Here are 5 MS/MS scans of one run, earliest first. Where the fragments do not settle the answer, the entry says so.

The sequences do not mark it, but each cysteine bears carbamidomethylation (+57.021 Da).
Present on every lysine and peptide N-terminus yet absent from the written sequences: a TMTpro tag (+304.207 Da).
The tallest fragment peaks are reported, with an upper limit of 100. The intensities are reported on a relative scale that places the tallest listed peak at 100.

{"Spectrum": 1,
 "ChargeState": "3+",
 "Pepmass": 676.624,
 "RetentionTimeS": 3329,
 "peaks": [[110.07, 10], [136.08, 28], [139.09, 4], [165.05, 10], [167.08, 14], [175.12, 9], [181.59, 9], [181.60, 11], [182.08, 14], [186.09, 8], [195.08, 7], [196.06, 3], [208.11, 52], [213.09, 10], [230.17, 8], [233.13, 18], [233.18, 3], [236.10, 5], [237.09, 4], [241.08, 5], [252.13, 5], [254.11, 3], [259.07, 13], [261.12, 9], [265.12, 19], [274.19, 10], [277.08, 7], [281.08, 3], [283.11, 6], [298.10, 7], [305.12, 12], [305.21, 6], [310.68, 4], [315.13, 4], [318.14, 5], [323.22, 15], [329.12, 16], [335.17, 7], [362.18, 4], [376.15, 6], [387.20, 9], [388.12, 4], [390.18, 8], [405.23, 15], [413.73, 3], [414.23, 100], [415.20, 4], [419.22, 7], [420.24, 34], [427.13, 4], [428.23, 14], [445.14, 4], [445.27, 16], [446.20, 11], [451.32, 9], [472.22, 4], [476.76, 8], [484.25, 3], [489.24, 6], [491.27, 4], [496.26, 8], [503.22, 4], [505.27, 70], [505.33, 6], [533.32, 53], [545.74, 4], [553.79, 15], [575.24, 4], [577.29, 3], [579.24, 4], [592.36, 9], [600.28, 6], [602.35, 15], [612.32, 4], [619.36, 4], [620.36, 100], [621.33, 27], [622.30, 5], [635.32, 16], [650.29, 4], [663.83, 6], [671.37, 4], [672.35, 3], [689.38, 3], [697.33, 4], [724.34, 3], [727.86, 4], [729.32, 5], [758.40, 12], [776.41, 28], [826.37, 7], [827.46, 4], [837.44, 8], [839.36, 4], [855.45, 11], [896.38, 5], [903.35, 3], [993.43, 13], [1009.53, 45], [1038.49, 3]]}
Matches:
- DLSSS[+79.9663]PPGPYGQEM[+15.9949]Y (90%)
- DLSS[+79.9663]SPPGPYGQEM[+15.9949]Y (10%)
PTMs: phosphorylation on S5 and oxidation on M14 | Protein match: 5'-AMP-activated protein kinase subunit beta-2 (Prkab2, Q6PAM0)
Ion assignments, assuming the first: y1 182.08 | y2 329.12 | y7 903.35 | b1 420.24 | b2 533.32 | b3 620.36 | y2-CH4SO 265.12 | y5-CH4SO 579.24 | y7-CH4SO 839.36 | y8-CH4SO 896.38 | y9-CH4SO 993.43 | b3-H2O 602.35 | b4-H2O 689.38 | b5-H3PO4 776.41 | a2 505.33 | a3 592.36 | PPG internal 252.13 | GQE internal 315.13 | GPY internal 318.14 | PGPY internal 415.20 | PYGQ internal 446.20 | PGPYG internal 472.22 | PYGQE internal 575.24 | PGPYGQ internal 600.28 | imm. Y 136.08 | whole tag 305.21

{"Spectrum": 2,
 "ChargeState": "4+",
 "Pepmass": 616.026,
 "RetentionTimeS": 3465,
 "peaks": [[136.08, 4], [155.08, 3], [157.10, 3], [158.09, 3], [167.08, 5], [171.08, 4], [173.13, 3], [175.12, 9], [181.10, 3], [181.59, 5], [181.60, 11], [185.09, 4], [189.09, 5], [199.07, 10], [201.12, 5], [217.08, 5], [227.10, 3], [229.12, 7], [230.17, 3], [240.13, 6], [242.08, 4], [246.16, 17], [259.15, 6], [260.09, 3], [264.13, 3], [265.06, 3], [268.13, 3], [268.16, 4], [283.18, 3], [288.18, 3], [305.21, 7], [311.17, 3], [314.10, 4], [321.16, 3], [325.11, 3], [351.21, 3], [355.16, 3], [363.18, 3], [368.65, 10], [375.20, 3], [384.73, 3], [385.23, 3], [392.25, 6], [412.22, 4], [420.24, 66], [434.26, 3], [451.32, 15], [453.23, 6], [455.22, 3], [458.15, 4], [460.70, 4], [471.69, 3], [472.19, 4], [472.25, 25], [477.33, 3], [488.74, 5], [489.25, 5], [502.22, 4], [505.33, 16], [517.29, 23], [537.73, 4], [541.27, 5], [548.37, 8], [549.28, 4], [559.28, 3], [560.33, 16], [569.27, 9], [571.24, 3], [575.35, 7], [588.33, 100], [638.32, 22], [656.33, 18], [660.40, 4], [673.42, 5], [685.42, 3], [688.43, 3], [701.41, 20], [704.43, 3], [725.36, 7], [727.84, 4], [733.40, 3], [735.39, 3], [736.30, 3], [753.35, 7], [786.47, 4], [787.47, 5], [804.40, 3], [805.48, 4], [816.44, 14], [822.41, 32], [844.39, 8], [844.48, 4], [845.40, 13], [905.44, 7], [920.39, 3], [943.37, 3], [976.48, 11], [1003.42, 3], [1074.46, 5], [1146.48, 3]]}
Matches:
- DPALDTNGSLAT[+79.9663]PSPS[+79.9663]PEAR as its M+1 isotope (50%)
- DPALDTNGSLAT[+79.9663]PS[+79.9663]PSPEAR as its M+1 isotope (35%)
- DPALDT[+79.9663]N[+0.9840]GSLATPS[+79.9663]PSPEAR (5%)
Protein match: LIM domain-binding protein 3 (Ldb3, Q9JKS4)
Ion assignments, assuming the first: y1 175.12 | y2 246.16 | y3 375.20 | y4 472.25 | y6 736.30 | y6 2+ 368.65 | y8 920.39 | y8 2+ 460.70 | b1 420.24 | b2 517.29 | b3 588.33 | b4 701.41 | b5 816.44 | y1-NH3 158.09 | y4-NH3 455.22 | y5-H3PO4 541.27 | y6-H3PO4 638.32 | y7-H3PO4 725.36 | y7-H3PO4 2+ 363.18 | y8-H3PO4 822.41 | y9-H3PO4 1003.42 | y9-H3PO4 2+ 502.22 | y10-H3PO4 1074.46 | y10-H3PO4 2+ 537.73 | a1 392.25 | a3 560.33 | a4 673.42 | PS-CO internal 157.10 | PS-H2O internal 167.08 | SL-CO internal 173.13 | PS internal 185.09 | DT-CO internal 189.09 | DT-H2O internal 199.07 | SL internal 201.12 | DT internal 217.08 | PE internal 227.10 | LD internal 229.12 | PS[+79.9663] internal 265.06 | whole tag 305.21

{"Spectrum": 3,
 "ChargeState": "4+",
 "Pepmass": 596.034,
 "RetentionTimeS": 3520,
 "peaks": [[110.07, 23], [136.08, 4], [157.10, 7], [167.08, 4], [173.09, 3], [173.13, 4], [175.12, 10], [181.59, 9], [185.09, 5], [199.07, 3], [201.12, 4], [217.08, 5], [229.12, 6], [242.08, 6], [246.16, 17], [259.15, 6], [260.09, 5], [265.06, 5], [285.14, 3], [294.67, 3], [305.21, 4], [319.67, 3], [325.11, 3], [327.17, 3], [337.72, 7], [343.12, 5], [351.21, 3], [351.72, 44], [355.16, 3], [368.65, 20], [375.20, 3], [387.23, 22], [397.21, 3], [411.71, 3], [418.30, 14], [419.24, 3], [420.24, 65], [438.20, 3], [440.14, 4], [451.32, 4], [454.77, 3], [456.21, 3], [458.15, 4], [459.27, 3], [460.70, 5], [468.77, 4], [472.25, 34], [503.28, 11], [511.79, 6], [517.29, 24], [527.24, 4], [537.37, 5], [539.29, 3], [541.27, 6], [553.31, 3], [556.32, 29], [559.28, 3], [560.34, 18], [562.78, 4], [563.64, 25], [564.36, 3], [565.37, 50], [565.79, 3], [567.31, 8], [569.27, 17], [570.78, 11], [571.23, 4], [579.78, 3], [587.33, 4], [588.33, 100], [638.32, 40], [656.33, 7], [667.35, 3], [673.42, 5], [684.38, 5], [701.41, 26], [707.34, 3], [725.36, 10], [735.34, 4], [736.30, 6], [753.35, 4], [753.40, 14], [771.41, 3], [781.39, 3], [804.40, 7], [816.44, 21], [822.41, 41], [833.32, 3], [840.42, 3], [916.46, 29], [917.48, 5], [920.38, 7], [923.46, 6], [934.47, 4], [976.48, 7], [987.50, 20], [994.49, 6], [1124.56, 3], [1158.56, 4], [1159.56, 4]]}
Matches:
- DPALDTN[+0.9840]GSLATPSPS[+79.9663]PEAR (90%)
PTMs: deamidation on N7 and phosphorylation on S16 | Protein match: LIM domain-binding protein 3 (Ldb3, Q9JKS4)
Ion assignments: y1 175.12 | y2 246.16 | y3 375.20 | y4 472.25 | y6 736.30 | y6 2+ 368.65 | y8 920.38 | y8 2+ 460.70 | b1 420.24 | b2 517.29 | b3 588.33 | b4 701.41 | b5 816.44 | b6 917.48 | y5-H3PO4 541.27 | y6-H3PO4 638.32 | y6-H3PO4 2+ 319.67 | y7-H3PO4 725.36 | y8-H3PO4 822.41 | y8-H3PO4 2+ 411.71 | y9-H3PO4 923.46 | y10-H3PO4 994.49 | b9-H2O 1158.56 | a3 560.34 | a4 673.42 | PS-CO internal 157.10 | PS-H2O internal 167.08 | AT internal 173.09 | SL-CO internal 173.13 | PS internal 185.09 | DT-H2O internal 199.07 | SL internal 201.12 | DT internal 217.08 | LD internal 229.12 | N[+0.9840]GS-H2O internal 242.08 | N[+0.9840]GS internal 260.09 | PS[+79.9663] internal 265.06 | PALD internal 397.21 | whole tag 305.21 | b9-H2O M+1 1159.56

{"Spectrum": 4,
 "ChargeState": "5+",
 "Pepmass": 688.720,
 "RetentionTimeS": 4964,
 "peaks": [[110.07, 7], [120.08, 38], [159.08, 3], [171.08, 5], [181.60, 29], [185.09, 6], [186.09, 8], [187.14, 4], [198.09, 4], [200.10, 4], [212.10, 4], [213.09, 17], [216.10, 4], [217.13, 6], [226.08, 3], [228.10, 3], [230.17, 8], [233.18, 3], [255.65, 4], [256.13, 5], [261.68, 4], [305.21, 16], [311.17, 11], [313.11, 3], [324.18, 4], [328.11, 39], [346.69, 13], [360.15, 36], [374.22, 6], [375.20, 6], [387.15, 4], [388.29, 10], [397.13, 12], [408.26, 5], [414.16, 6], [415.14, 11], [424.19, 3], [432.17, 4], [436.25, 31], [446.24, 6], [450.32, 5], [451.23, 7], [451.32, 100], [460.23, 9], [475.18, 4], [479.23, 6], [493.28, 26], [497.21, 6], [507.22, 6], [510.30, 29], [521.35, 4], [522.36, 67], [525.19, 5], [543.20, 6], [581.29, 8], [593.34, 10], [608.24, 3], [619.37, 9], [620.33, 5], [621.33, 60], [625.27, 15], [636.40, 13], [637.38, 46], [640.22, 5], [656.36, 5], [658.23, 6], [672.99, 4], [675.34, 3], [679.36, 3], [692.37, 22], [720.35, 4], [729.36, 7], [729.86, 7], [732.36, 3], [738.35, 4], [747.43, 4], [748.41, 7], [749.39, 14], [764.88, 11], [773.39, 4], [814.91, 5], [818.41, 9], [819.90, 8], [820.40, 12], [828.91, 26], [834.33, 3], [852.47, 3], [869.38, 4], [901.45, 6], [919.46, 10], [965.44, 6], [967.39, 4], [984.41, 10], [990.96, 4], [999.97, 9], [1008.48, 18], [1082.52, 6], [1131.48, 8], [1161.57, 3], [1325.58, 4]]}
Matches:
- MGQAGST[+79.9663]ISNSHAQPFDFPDDSQN[+0.9840]AK (80%)
- MGQAGST[+79.9663]ISNSHAQPFDFPDDSQ[+0.9840]NAK (10%)
Protein match: Gap junction alpha-1 protein (Gja1, P23242)
Ion assignments, assuming the first: y1 451.32 | y2 522.36 | y2 2+ 261.68 | y3 637.38 | y5 852.47 | y7 1082.52 | b1 436.25 | b2 493.28 | b3 621.33 | b4 692.37 | b5 749.39 | y3-H2O 619.37 | y4-H2O 747.43 | y4-NH3 748.41 | y8-H2O 1161.57 | y8-H2O 2+ 581.29 | b4-NH3 675.34 | b5-NH3 732.36 | b6-H2O 818.41 | b7-H3PO4 919.46 | b12-H3PO4 2+ 729.36 | b13-H3PO4 2+ 764.88 | b14-H3PO4 2+ 828.91 | b14-NH3 2+ 869.38 | b17-H3PO4 2+ 1008.48 | a1 408.26 | a3 593.34 | PD-CO internal 185.09 | GQ internal 186.09 | SQ-H2O internal 198.09 | QA internal 200.10 | PD internal 213.09 | SQ internal 216.10 | PDD internal 328.11 | PFD internal 360.15 | PDDS internal 415.14 | SHAQ internal 424.19 | DFPD internal 475.18 | PFDF internal 507.22 | PDDSQ internal 543.20 | PDDSQN[+0.9840] internal 658.23 | imm. H 110.07 | imm. F 120.08 | whole tag 305.21 | b12-H3PO4 2+ M+1 729.86

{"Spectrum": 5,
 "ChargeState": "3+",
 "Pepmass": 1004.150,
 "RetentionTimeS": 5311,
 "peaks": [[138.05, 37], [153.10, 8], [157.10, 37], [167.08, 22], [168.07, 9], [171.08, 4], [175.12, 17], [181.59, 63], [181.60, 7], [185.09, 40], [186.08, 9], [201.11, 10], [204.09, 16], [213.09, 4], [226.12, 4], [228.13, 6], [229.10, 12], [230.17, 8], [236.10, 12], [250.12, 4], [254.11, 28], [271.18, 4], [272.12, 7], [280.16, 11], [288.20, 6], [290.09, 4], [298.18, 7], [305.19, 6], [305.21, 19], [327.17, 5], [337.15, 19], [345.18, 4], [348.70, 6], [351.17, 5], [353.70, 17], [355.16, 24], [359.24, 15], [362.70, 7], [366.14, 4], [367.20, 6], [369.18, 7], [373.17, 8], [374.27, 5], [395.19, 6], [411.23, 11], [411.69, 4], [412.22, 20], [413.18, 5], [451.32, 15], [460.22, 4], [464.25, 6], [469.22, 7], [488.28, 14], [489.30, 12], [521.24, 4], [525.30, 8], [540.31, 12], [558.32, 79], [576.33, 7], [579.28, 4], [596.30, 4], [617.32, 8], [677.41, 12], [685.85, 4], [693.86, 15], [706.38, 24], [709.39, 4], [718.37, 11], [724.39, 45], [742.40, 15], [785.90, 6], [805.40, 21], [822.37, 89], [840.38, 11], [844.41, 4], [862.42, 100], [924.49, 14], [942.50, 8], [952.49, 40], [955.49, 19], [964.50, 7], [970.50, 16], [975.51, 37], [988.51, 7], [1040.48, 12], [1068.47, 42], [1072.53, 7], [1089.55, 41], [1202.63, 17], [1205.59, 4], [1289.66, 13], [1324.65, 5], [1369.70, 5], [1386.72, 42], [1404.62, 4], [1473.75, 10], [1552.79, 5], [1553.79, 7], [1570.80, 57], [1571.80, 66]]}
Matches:
- PSS[+79.9663]PSPMPSSTPSPSLNLGSTEEAIR (60%)
- PSSPS[+79.9663]PMPSSTPSPSLNLGSTEEAIR (35%)
Protein match: Caveolae-associated protein 2 (Cavin2, Q63918)
Ion assignments, assuming the first: y1 175.12 | y2 288.20 | y3 359.24 | y4 488.28 | y5 617.32 | y6 718.37 | y7 805.40 | y8 862.42 | y9 975.51 | y10 1089.55 | y11 1202.63 | y12 1289.66 | y13 1386.72 | y13 2+ 693.86 | y14 1473.75 | y15 1570.80 | y15 2+ 785.90 | b2 489.30 | b5 840.38 | b7 1068.47 | y2-NH3 271.18 | y8-H2O 844.41 | y10-NH3 1072.53 | y13-NH3 1369.70 | y15-H2O 1552.79 | y15-NH3 1553.79 | b3-H3PO4 558.32 | b5-H3PO4 742.40 | b5-H2O 822.37 | b7-H3PO4 970.50 | a1 374.27 | a7 1040.48 | PS-CO internal 157.10 | PS-H2O internal 167.08 | PS internal 185.09 | PM-CO internal 201.11 | LN internal 228.13 | PM internal 229.10 | PSS-H2O internal 254.11 | PSS internal 272.12 | PSL-H2O internal 280.16 | PSL internal 298.18 | PSPS internal 369.18 | PSST internal 373.17 | PSLN internal 412.22 | PSPM internal 413.18 | PSLNL internal 525.30 | PSPSLN internal 596.30 | whole tag 305.21 | y15 M+1 1571.80

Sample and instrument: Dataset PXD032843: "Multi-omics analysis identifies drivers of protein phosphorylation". Organism(s): Mus musculus. Experimental condition: strain: Collaborative Cross strains (mixed in multiplex); material: heart; treatment: fasted 6 hours; extract: Fe-NTA phosphopeptide enrichment; multiplexed samples: male and female mice of 58 Collaborative Cross strains plus pooled reference. For digestion, trypsin was used. Peptides were fragmented with HCD.